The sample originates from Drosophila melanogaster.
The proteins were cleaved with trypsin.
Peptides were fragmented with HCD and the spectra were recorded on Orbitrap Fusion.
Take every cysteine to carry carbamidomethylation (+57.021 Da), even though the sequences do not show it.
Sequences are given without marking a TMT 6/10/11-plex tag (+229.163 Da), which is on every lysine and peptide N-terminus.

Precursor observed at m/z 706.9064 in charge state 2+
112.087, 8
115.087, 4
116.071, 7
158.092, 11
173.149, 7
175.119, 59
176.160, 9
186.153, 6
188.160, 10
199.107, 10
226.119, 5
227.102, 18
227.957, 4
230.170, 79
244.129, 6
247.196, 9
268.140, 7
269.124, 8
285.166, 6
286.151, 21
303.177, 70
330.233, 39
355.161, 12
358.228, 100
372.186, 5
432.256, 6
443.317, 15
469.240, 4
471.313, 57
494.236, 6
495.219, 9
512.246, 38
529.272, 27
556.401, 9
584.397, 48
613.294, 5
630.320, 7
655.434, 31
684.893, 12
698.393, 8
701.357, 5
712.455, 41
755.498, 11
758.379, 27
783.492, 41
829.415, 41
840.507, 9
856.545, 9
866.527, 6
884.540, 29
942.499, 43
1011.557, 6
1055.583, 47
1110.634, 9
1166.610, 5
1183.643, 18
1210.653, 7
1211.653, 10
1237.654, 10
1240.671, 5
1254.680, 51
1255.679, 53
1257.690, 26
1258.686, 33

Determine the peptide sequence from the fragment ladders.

From precursor m/z 706.9064 and charge 2+, the neutral mass comes to 1411.798 Da.

y series | from C-terminus | start H2O + H+ (19.018):
y1 175.119: +156.101 = R
y2 303.177: +128.058 = Q
y4 529.272: +226.095 = maybe E + P; order not shown
y5 630.320: +101.048 = T
y6 701.357: +71.037 = A
y7 758.379: +57.022 = G
y8 829.415: +71.036 = A
y9 942.499: +113.084 = L/I
y10 1055.583: +113.084 = L/I
Gap between the last y ion and the whole peptide (MH+): 357.22 = Q with the terminal +229.16

b series | from N-terminus | start H+ (1.007):
b1 358.228: +357.221 = Q with the terminal +229.16
b2 471.313: +113.085 = L/I
b3 584.397: +113.084 = L/I
b4 655.434: +71.037 = A
b5 712.455: +57.021 = G
b6 783.492: +71.037 = A
b7 884.540: +101.048 = T
b9 1110.634: +226.094 = maybe E + P; order not shown
End of the b ladder to MH+ - H2O: 284.16 = maybe Q + R; order not shown

Partial sequence: QLLAGAT<226.094>QR. Leu and Ile weigh the same, so both are written L.

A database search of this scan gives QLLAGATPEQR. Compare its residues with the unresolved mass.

Gap 226.094 -> PE (226.095)
Whole peptide: calculated 1411.799 Da, measured 1411.798.

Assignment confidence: firm, 99%
Explained peaks: 175.119 is y1+; 303.177 is y2+; 529.272 is y4+; 630.320 is y5+; 701.357 is y6+; 758.379 is y7+; 829.415 is y8+; 942.499 is y9+; 1055.583 is y10+; 358.228 is b1+; 471.313 is b2+; 584.397 is b3+; 655.434 is b4+; 712.455 is b5+; 783.492 is b6+; 884.540 is b7+; 1110.634 is b9+; 158.092 is y1-NH3+; 285.166 is y2-H2O+; 286.151 is y2-NH3+; 512.246 is y4-NH3+; 613.294 is y5-NH3+; 866.527 is b7-H2O+; 330.233 is a1+; 443.317 is a2+; 556.401 is a3+; 755.498 is a6+; 856.545 is a7+; 698.393 is precursor-NH3++; 199.107 is internal TP; 227.102 is internal PE; 355.161 is internal PEQ; 112.087 is R-NH3 immonium; 230.170 is intact tag